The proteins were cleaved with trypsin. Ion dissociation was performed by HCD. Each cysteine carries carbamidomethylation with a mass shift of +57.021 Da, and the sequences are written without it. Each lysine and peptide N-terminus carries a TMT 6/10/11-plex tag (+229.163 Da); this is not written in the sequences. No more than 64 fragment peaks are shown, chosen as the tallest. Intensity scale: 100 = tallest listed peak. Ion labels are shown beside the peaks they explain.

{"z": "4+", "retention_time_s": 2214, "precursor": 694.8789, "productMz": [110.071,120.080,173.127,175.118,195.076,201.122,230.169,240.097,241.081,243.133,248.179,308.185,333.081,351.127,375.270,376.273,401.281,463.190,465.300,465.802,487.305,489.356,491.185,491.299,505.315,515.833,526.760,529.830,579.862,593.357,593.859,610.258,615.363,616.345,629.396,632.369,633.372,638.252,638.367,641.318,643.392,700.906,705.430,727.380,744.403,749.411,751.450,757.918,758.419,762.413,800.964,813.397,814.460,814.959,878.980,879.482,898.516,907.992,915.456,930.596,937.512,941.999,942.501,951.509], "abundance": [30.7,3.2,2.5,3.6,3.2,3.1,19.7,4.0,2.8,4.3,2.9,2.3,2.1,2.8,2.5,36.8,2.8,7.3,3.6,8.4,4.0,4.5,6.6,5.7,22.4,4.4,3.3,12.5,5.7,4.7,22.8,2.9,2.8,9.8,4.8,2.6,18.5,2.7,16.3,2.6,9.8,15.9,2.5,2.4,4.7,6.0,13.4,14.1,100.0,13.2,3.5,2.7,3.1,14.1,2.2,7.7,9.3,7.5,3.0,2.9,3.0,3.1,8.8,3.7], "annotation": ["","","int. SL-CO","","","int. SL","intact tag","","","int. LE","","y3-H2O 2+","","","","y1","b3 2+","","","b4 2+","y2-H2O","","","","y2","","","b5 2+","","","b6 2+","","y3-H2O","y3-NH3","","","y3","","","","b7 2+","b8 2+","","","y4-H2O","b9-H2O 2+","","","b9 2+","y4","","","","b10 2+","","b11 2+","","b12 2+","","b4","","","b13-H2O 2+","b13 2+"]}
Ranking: {"TKLEQQVDDLEGSLEQEK": 0.99}
Modified residues: only the fixed ones
Chemical formula: C111[13C]12H205N26[15N]3O42
Bonds covered: 15 of 17
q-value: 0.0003